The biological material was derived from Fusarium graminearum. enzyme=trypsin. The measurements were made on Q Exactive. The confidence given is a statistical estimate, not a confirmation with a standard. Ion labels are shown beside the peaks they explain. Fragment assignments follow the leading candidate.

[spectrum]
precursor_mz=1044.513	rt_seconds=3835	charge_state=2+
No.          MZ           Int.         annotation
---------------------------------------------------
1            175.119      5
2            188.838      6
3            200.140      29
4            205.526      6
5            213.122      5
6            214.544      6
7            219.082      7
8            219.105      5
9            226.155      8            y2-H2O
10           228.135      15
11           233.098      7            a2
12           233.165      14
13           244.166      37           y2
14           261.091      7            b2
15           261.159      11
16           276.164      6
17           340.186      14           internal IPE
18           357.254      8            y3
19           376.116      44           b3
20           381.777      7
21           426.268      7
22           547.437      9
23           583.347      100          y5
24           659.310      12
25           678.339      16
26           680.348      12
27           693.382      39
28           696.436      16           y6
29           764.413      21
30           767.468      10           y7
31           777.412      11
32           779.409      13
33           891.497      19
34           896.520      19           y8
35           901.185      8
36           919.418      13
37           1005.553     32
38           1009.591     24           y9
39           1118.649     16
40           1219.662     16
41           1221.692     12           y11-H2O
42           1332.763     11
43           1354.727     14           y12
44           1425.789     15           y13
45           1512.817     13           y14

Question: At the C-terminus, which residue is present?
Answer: Lysine [K].

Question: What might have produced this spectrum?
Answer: MEDLSSADMVIEAIPELPK
Estimated confidence: 99%

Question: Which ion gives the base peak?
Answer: You are looking at y5 at m/z 583.347, which corresponds to the last 5 residues (PELPK), charge 1+.

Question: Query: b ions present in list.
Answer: b2 and b3.

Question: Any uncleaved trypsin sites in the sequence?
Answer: No, none.